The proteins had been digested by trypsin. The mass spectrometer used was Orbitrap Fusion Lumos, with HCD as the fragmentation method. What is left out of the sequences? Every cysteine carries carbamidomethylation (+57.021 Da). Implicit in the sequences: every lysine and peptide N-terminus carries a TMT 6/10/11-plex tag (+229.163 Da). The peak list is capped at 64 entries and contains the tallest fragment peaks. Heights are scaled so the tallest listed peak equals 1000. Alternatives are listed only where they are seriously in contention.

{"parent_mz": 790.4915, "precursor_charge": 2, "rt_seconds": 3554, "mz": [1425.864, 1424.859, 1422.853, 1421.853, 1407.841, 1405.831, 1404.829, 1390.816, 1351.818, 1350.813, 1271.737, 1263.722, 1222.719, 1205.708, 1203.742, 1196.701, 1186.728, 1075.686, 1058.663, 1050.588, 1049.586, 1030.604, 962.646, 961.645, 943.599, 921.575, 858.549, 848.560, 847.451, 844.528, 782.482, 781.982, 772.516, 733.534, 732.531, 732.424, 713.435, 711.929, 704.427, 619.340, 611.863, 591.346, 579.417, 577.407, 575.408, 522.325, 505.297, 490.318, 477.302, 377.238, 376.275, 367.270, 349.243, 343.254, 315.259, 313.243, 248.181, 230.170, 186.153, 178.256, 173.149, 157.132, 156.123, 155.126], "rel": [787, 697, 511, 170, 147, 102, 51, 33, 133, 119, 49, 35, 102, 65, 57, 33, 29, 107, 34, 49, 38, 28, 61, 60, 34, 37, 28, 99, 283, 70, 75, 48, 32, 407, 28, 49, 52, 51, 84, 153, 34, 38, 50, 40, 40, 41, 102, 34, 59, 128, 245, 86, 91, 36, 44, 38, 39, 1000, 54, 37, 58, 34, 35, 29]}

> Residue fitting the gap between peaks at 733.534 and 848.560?
Spacing 115.026 -> aspartate (D), residue mass 115.027.

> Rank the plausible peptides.
FQNLDKK
How sure: very strong, 99%

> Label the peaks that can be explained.
tag ion: 230.17
a1+: 349.24
y1+: 376.28
b1+: 377.24
a2+: 477.30
b2+: 505.30
a3+: 591.35
b3+: 619.34
a4+: 704.43
b4+: 732.42
y2+: 733.53
prec-NH3++: 781.98
prec-NH3++ iso1: 782.48
b5+: 847.45
y3+: 848.56
y4+: 961.65
y4+ iso1: 962.65
y5-NH3+: 1058.66
y5+: 1075.69
y6+: 1203.74

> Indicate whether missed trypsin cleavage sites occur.
The count is 1, after K6.